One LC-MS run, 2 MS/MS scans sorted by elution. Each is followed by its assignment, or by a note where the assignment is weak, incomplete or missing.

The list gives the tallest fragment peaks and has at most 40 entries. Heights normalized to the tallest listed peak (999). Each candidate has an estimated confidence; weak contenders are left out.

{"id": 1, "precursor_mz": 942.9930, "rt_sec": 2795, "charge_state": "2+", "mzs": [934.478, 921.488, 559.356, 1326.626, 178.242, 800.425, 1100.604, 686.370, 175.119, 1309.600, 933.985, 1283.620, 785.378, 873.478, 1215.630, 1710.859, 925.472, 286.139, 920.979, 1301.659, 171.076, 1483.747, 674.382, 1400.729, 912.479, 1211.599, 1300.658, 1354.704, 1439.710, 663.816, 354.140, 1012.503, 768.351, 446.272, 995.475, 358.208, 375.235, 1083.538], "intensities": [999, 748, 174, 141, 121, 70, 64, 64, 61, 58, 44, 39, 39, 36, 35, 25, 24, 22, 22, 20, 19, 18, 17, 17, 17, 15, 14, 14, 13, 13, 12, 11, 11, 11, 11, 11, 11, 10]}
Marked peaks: 175.119 y1 | 375.235 y3 | 446.272 y4 | 559.356 y5 | 674.382 y6 | 873.478 y8 | 1100.604 y10 | 1215.630 y11 | 686.370 y12++ | 800.425 y14++ | 286.139 b2 | 785.378 b6 | 1012.503 b8 | 1083.538 b9 | 1211.599 b10 | 1326.626 b11 | 663.816 b11++ | 1439.710 b12 | 1710.859 b15 | 358.208 y3-NH3 | 1354.704 y12-NH3 | 1483.747 y13-NH3 | 768.351 b6-NH3 | 995.475 b8-NH3 | 1309.600 b11-NH3 | 933.985 precursor-H2O++ | 934.478 precursor-NH3++
Best match: (+43.01)-LEVERDNLAQDLATVR
Probability: 75%
Could also be: something unlisted 25%
Observed mass: 1883.971 Da

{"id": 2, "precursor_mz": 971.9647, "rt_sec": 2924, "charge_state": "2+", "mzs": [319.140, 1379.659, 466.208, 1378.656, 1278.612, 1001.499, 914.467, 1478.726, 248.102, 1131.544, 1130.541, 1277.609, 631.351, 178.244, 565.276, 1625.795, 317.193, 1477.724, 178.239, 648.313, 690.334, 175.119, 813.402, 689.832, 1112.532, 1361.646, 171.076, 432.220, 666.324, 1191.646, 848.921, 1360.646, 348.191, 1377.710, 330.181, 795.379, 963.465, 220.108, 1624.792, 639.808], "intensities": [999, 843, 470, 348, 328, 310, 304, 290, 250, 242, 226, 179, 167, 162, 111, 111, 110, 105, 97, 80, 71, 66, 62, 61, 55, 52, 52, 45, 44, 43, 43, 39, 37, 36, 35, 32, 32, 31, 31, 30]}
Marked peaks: 175.119 y1 | 317.193 y3 | 432.220 y4 | 631.351 y6 | 914.467 y9 | 1001.499 y10 | 1130.541 y11 | 1277.609 y12 | 1378.656 y13 | 689.832 y13++ | 1477.724 y14 | 1624.792 y15 | 248.102 b2 | 319.140 b3 | 466.208 b4 | 565.276 b5 | 666.324 b6 | 1112.532 y11-H2O | 1360.646 y13-H2O | 648.313 b6-H2O | 795.379 b7-H2O | 220.108 a2 | 330.181 int FVT-H2O | 348.191 int FVT | 690.334 y13++ 13C | 1131.544 y11 13C | 1361.646 y13-H2O 13C
Best match: (+43.01)-GFAFVTFESPADAKDAAR
Probability: 90%
Cleavages seen: 12 of 17; Observed mass: 1941.915 Da

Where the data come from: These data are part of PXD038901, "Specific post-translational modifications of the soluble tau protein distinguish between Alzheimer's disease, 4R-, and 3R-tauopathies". The sample originates from Homo sapiens. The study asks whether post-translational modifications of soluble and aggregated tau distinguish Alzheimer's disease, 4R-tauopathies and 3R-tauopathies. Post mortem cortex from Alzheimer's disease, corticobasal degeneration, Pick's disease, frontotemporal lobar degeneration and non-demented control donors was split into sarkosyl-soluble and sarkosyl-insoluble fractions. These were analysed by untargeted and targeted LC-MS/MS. Sarkosyl fractionation of cortex; soluble tau immunoprecipitated (HJ8.7), insoluble pellet urea-solubilised; trypsin digestion; nanoLC C18, Orbitrap Fusion Lumos, DDA HCD for PTMs and SureQuant PRM with AQUA peptides for isoforms. Recorded for this sample: material: post mortem brain cortex. The proteins underwent trypsin digestion. Instrument: Orbitrap Fusion Lumos; fragmentation: HCD.